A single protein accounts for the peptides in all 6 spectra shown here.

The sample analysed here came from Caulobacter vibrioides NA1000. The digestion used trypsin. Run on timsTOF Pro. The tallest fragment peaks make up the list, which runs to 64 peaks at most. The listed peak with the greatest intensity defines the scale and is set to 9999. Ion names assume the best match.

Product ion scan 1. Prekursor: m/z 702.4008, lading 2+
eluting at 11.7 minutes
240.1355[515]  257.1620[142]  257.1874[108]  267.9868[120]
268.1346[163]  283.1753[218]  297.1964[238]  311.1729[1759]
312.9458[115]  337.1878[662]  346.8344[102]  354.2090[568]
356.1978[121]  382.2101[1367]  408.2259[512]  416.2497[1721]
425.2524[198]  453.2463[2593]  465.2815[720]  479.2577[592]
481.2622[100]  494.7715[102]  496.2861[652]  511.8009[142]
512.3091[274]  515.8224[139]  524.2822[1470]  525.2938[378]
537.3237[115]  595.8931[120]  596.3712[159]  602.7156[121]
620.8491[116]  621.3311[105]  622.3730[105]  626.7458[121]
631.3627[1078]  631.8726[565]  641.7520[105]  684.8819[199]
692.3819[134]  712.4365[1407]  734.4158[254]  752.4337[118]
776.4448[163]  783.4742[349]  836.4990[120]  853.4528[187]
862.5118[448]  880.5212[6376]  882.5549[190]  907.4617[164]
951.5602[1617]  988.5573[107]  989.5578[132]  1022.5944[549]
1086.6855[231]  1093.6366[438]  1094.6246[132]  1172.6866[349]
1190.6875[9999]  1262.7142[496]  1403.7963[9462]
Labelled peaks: int(AAP) 240.1355, a4 283.1753, b4 311.1729, int(APAP) 337.1878, b5 382.2101, int(PAAAP) 408.2259, y4 416.2497, a6 425.2524, b6 453.2463, int(PAPAK) 465.2815, int(PAAAPA) 479.2577, a7 496.2861, y11(2+) 511.8009, b7 524.2822, b15-NH3(2+) 620.8491, b8 621.3311, y14-H2O(2+) 622.3730, y14(2+) 631.3627, b9 692.3819, y7 712.4365, y8 783.4742, y9-H2O 862.5118, y9 880.5212, y10 951.5602, b12 988.5573, b12 iso1 989.5578, y11 1022.5944, y12 1093.6366, y13-H2O 1172.6866, y13 1190.6875, p 1403.7963
Ranking: {"AAAPAAAPAPAKPATK": "99%"}

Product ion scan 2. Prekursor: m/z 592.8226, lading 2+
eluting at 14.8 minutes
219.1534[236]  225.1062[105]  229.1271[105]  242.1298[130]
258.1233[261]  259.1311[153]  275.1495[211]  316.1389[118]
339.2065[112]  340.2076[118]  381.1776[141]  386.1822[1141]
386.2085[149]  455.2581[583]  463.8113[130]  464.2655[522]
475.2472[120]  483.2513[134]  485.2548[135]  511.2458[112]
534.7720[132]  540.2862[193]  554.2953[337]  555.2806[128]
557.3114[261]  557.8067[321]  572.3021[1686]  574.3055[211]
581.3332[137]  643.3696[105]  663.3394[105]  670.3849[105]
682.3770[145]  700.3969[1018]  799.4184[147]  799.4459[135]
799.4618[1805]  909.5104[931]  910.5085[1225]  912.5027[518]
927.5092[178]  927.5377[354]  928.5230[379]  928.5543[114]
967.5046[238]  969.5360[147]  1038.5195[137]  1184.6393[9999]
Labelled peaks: y5-H2O(2+) 229.1271, b2 258.1233, b3 386.1822, y9-H2O(2+) 455.2581, y9(2+) 464.2655, y5 475.2472, b4 485.2548, y6-H2O 554.2953, y6-NH3 555.2806, y10(2+) 557.3114, y6 572.3021, y7-H2O 682.3770, y7 700.3969, y8 799.4618, y9-H2O 909.5104, y9-NH3 910.5085, y9 927.5377, b9 967.5046, b10 1038.5195, p 1184.6393
Ranking: {"AWQVKPGAEAK": "99%"}

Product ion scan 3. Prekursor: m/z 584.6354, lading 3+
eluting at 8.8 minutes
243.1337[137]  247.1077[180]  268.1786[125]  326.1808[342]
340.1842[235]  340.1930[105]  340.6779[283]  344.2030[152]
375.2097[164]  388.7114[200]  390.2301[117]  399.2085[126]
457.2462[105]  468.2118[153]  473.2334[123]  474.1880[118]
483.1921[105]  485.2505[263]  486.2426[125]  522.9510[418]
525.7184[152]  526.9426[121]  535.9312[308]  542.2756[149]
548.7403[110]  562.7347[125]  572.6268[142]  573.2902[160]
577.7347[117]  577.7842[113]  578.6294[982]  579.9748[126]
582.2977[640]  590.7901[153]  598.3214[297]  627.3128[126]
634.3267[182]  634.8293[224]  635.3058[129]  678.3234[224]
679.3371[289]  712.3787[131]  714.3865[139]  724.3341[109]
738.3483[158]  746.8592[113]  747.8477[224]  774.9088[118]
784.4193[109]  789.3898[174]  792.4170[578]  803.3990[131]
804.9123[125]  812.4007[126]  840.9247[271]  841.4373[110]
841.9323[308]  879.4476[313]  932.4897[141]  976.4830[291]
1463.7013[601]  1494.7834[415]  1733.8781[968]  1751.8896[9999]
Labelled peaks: b7(2+) 340.1842, b8(2+) 388.7114, b5-NH3 468.2118, int(SH(+57.02)NS) 483.1921, b5 485.2505, b11(2+) 577.7842, p-H2O(3+) 578.6294, b6 582.2977, y5 598.3214, y11(2+) 634.3267, y11(2+) iso1 634.8293, b13(2+) 678.3234, y12(2+) 712.3787, b14-NH3(2+) 738.3483, b14(2+) 746.8592, y14-NH3(2+) 774.9088, y6 792.4170, b15(2+) 803.3990, y15(2+) 840.9247, y7 879.4476, y8 976.4830, y13 1494.7834, p 1751.8896
Ranking: {"ADAARPPPPSH(+57.02)NSHLK": "90%"}

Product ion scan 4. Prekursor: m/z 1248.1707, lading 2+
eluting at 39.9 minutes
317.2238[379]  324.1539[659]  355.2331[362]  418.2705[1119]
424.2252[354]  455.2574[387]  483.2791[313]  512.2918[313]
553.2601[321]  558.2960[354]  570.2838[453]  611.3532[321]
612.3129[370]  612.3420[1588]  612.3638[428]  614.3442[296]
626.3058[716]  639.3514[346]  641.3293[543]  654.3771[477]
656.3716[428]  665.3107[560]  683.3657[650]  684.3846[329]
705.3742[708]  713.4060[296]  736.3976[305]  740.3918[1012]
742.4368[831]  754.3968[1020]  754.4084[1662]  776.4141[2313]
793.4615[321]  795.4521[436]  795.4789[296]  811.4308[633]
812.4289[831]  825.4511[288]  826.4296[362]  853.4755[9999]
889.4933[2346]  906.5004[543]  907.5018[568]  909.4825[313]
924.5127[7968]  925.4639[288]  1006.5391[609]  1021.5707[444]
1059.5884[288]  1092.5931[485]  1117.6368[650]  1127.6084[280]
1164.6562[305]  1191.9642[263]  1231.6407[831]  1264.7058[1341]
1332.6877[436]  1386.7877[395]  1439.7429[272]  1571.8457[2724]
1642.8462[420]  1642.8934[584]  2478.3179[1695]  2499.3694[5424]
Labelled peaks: y3 317.2238, int(AVLA) 355.2331, y4 418.2705, b5 612.3420, b6 683.3657, y7 705.3742, b7-H2O 736.3976, b7 754.4084, y8 776.4141, b8 853.4755, y9 889.4933, b9-H2O 906.5004, b9-NH3 907.5018, b9 924.5127, y22(2+) 1006.5391, b10 1021.5707, y11 1059.5884, b11 1092.5931, y13 1231.6407, b13 1264.7058, y14 1332.6877, y17 1571.8457, y18 1642.8462
Ranking: {"LEQLQAAVAPAATN(+0.98)GAVLATGETLGK": "95%"}

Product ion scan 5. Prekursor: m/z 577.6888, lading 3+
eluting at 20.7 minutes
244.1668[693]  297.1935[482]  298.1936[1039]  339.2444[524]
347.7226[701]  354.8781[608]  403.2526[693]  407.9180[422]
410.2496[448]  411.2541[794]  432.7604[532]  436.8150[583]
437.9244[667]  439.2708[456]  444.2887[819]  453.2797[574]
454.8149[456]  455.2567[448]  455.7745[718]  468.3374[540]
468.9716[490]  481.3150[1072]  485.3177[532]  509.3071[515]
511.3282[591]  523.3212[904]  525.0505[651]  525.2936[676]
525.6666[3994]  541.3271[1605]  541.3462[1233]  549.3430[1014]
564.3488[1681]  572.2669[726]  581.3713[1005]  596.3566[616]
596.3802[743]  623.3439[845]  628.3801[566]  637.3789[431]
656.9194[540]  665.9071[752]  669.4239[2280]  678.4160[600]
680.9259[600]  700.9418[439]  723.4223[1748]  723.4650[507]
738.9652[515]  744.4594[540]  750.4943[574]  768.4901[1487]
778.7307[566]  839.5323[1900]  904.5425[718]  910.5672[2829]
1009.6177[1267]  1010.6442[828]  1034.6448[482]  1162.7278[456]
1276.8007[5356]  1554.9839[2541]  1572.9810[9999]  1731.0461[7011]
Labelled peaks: y2 244.1668, int(PAK) 297.1935, b9(2+) 411.2541, y4 444.2887, b5 455.2567, int(PAVVAA) 509.3071, y5-H2O 523.3212, y5 541.3271, int(PAKPAV) 564.3488, y12-H2O(2+) 581.3713, b7 623.3439, y6 669.4239, b16(2+) 744.4594, y7-H2O 750.4943, y7 768.4901, y8 839.5323, y9 910.5672, y12-NH3 1162.7278, y13 1276.8007, y16-H2O 1554.9839, y16 1572.9810, p 1731.0461
Ranking: {"SAPAKPAVVAAVKPVTPK": "99%"}

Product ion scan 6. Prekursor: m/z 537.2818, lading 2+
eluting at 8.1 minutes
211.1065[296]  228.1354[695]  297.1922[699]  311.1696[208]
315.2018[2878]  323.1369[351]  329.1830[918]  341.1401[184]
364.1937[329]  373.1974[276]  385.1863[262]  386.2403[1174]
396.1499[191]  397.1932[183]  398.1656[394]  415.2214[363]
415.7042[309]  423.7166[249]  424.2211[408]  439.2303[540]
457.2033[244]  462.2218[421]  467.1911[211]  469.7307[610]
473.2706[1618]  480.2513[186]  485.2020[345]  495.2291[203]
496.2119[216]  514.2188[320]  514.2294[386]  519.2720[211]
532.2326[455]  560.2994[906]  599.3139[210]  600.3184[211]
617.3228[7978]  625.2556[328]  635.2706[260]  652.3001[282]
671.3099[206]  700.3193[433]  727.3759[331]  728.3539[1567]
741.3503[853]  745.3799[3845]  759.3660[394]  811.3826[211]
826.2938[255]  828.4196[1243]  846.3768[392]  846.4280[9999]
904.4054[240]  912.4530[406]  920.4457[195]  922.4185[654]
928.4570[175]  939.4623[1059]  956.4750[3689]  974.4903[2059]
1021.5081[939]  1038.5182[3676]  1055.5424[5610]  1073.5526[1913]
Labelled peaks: b2-NH3 211.1065, b2 228.1354, y3-H2O 297.1922, b3-H2O 311.1696, y3 315.2018, b3 329.1830, y8-H2O(2+) 364.1937, y8(2+) 373.1974, y4 386.2403, y9(2+) 423.7166, b4-H2O 439.2303, y5 473.2706, y6 560.2994, y7-H2O 599.3139, y7 617.3228, b7-NH3 671.3099, y8-H2O 727.3759, y8-NH3 728.3539, b8-H2O 741.3503, y8 745.3799, b8 759.3660, y9-H2O 828.4196, y9 846.4280, y10-H2O 956.4750, y10 974.4903, p 1073.5526
Ranking: {"VQTQGSSAPAK": "99%"}

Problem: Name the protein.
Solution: Stalk-specific protein X (stpX, A0A0H3C927).

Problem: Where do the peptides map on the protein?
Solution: ADAARPPPPSHNSHLK (81-96), VQTQGSSAPAK (133-143), SAPAKPAVVAAVKPVTPK (139-156), AAAPAAAPAPAKPATK (185-200), LEQLQAAVAPAATNGAVLATGETLGK (201-226), AWQVKPGAEAK (292-302).

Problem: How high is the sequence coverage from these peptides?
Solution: 93 of its 642 residues (14%).